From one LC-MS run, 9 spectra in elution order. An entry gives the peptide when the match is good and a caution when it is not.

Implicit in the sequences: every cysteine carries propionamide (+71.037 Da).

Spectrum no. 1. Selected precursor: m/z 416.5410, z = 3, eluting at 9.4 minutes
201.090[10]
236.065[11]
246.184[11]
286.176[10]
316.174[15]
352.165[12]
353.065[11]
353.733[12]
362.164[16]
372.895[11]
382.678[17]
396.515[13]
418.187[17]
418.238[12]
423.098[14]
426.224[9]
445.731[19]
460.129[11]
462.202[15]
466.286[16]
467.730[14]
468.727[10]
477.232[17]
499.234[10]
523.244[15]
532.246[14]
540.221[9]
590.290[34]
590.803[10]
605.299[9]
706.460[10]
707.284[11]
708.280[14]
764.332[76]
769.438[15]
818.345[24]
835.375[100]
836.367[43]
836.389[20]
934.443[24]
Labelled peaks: 286.176 a3 | 382.678 y6++ | 418.187 y7++ | 418.238 y3 | 467.730 y8++ | 523.244 y9-H2O++ | 532.246 y9++ | 590.290 y5 | 764.332 y6 | 818.345 y7-NH3 | 835.375 y7 | 934.443 y8
Top candidate: LAEVACGDDRK (99%)
Mods: only the fixed ones; Elemental formula: C50H86N16O19S; Theoretical neutral mass: 1246.5976 Da; Backbone bonds with an ion: 6 of 10; Organism: Homo sapiens; Precursor neutral mass: 1246.601 Da

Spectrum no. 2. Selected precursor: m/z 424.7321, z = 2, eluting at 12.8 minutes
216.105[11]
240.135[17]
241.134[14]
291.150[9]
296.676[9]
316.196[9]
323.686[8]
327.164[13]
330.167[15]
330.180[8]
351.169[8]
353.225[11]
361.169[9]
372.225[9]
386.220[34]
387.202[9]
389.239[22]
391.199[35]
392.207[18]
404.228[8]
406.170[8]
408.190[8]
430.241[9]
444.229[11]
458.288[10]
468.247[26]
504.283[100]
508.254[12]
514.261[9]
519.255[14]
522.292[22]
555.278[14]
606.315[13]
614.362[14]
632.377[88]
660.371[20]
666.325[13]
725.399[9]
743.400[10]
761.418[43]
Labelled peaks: 327.164 b3-H2O | 391.199 y3 | 468.247 int. EKLD[-18.0106] | 504.283 y4 | 555.278 b5 | 614.362 y5-H2O | 632.377 y5 | 761.418 y6
Top candidate: SEKLD[-18.0106]FK (80%)
Precursor neutral mass: 847.450 Da

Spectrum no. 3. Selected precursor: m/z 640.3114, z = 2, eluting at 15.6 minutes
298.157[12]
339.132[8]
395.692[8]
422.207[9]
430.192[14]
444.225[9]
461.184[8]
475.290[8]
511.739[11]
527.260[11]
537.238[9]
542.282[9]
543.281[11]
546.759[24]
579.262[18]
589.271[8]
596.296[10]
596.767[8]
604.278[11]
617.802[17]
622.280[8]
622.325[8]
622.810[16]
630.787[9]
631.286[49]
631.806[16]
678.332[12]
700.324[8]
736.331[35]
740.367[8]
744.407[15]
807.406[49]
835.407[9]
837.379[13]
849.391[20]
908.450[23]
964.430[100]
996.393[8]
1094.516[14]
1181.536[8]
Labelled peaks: 298.157 b2-NH3 | 422.207 y3 | 444.225 b3 | 537.238 y4 | 631.286 precursor-NH3++ | 736.331 y6 | 835.407 y7 | 964.430 y8
Top candidate: WKEVAQDCTK at M+1 (99%)
Mods: only the fixed ones; Elemental formula: C55H87N15O18S; Theoretical neutral mass: 1277.6074 Da; Backbone bonds with an ion: 5 of 9; Organism: Homo sapiens; Precursor neutral mass: 1278.608 Da (M+1 peak)

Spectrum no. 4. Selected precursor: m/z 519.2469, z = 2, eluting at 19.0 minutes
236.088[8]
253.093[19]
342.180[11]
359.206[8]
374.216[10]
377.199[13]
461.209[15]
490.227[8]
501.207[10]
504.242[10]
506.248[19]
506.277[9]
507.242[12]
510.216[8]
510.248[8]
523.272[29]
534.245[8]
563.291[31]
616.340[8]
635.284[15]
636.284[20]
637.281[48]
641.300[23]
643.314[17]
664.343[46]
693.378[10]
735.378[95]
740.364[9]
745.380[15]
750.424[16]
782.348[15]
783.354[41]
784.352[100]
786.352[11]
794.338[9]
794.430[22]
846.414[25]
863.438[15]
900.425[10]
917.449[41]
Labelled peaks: 342.180 y3-NH3 | 359.206 y3 | 506.277 y4 | 510.248 precursor-H2O++ | 563.291 y5 | 664.343 y6 | 735.378 y7 | 846.414 y8-NH3 | 863.438 y8
Top candidate: CQATGFSPR (99%)
Mods: only the fixed ones; Elemental formula: C43H68N14O14S; Theoretical neutral mass: 1036.4760 Da; Backbone bonds with an ion: 6 of 8; Precursor neutral mass: 1036.479 Da

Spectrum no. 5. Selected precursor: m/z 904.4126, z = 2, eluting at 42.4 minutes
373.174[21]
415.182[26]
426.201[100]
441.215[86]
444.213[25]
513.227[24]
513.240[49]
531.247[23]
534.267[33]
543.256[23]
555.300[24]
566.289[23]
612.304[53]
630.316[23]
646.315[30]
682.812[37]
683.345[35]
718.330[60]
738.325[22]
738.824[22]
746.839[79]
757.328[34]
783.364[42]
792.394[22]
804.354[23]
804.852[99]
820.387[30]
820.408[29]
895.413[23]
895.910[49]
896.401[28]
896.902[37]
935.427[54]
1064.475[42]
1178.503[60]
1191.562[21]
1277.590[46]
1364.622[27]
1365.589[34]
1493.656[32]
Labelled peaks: 373.174 b4 | 426.201 b5-H2O | 441.215 y3 | 444.213 b5 | 513.227 b6-H2O | 531.247 b6 | 543.256 int. HEIY | 612.304 b7-H2O | 630.316 b7 | 682.812 y11++ | 683.345 y5 | 718.330 y12++ | 738.325 y13-NH3++ | 738.824 y13-NH3++ M+1 | 746.839 y13++ | 757.328 b14-NH3++ | 804.354 y14++ | 820.408 y6 | 895.413 precursor-H2O++ | 895.910 precursor-NH3++ | 935.427 y7 | 1064.475 y8 | 1178.503 y9 | 1277.590 y10 | 1364.622 y11
Top candidate: SLDGASVNEN[+0.9840]HEIYMK (99%)
Mods: deamidation on N10; Elemental formula: C76H118N20O29S; Theoretical neutral mass: 1806.8094 Da; Backbone bonds with an ion: 11 of 15; Precursor neutral mass: 1806.811 Da

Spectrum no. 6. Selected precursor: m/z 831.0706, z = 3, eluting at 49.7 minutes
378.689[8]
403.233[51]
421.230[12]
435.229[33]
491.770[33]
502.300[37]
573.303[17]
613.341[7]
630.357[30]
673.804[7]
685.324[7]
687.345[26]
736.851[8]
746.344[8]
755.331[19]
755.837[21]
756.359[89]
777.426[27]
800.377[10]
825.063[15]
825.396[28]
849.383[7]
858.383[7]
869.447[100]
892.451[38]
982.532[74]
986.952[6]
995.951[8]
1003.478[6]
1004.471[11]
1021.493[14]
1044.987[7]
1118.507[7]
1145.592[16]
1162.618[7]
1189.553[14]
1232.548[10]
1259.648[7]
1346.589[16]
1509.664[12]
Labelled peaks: 378.689 b7++ | 403.233 y4 | 435.229 b8++ | 491.770 b9++ | 502.300 y5 | 573.303 b10++ | 613.341 y6-NH3 | 630.357 y6 | 673.804 y12++ | 685.324 b6 | 687.345 b12++ | 755.331 y13++ | 755.837 y13++ M+1 | 756.359 b7 | 777.426 y7 | 800.377 b14++ | 825.063 precursor-H2O+++ | 825.396 precursor-NH3+++ | 849.383 b15-NH3++ | 869.447 b8 | 892.451 y8 | 982.532 b9 | 986.952 b17-NH3++ | 1003.478 y9-H2O | 1004.471 y9-NH3 | 1021.493 y9 | 1044.987 b18++ | 1118.507 y10 | 1145.592 b10 | 1232.548 y11 | 1259.648 b11 | 1346.589 y12 | 1509.664 y13
Top candidate: TSRPENAIIYNNN[-17.0265]EDFQVGQAK (70%)
Precursor neutral mass: 2490.190 Da

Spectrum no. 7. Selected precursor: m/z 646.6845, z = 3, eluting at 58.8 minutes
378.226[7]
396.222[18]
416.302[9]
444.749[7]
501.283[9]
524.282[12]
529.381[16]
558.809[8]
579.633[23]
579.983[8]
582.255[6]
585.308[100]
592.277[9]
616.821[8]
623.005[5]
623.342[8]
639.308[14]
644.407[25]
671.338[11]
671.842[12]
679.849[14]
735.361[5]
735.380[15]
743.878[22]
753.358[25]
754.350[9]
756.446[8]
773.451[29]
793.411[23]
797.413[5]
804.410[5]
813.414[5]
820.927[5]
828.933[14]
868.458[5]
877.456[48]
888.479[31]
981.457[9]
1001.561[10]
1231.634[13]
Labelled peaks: 378.226 y6-H2O++ | 396.222 int. PAVQ | 416.302 y3 | 501.283 y8++ | 524.282 int. PAVQQ | 529.381 y4 | 585.308 y15+++ | 623.005 y16+++ | 623.342 y16+++ M+1 | 644.407 y5 | 671.338 y11-NH3++ | 671.842 y11-NH3++ M+1 | 679.849 y11++ | 735.361 y12-NH3++ | 743.878 y12++ | 773.451 y6 | 793.411 y13++ | 828.933 y14++ | 868.458 y15-H2O++ | 877.456 y15++ | 888.479 y7 | 1001.561 y8
Top candidate: ALPAVQQNN[+0.9840]LDEDLIRK (50%); or ALPAVQQN[+0.9840]NLDEDLIRK (35%); or ALPAVQQ[+0.9840]NNLDEDLIRK (15%)
Same sequence; the site is what is uncertain.
Organism: Homo sapiens; Precursor neutral mass: 1937.032 Da

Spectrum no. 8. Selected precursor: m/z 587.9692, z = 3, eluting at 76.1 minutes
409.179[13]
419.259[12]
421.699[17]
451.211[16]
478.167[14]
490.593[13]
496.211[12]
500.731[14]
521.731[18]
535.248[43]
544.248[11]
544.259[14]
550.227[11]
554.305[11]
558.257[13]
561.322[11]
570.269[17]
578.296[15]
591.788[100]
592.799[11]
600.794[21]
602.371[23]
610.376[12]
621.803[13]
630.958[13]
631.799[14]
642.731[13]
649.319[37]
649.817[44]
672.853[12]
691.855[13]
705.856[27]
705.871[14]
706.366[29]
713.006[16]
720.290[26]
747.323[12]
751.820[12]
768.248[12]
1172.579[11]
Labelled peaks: 500.731 b9++ | 535.248 b10-H2O++ | 544.248 b10++ | 591.788 b11-H2O++ | 600.794 b11++ | 649.319 b12++ | 649.817 b12++ M+1 | 705.856 b13++
Top candidate: SHQDNHPLASLPLLGY (55%)
Precursor neutral mass: 1760.886 Da

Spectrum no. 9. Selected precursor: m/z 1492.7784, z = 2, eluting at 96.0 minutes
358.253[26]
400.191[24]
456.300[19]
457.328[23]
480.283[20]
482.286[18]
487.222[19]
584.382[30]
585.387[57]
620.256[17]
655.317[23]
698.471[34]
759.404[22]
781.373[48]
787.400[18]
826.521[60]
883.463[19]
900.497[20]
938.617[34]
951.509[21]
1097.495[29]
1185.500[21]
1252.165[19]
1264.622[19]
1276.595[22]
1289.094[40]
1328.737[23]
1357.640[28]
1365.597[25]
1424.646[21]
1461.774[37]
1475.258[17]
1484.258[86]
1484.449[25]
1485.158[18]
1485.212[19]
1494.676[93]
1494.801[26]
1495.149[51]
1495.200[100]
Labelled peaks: no ion series assigned
Top candidate: unassigned
Precursor neutral mass: 2983.542 Da

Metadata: The sample derives from Homo sapiens. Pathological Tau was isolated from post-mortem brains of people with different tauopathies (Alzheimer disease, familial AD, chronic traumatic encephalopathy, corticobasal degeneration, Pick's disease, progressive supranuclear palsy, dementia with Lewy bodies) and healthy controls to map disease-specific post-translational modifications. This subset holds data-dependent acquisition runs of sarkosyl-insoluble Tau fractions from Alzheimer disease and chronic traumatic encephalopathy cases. Sample details: material: cerebral cortex; clinical group: Alzheimer disease; extract: sarkosyl-insoluble fraction. Proteolysis was carried out with trypsin. MS used: timsTOF Pro.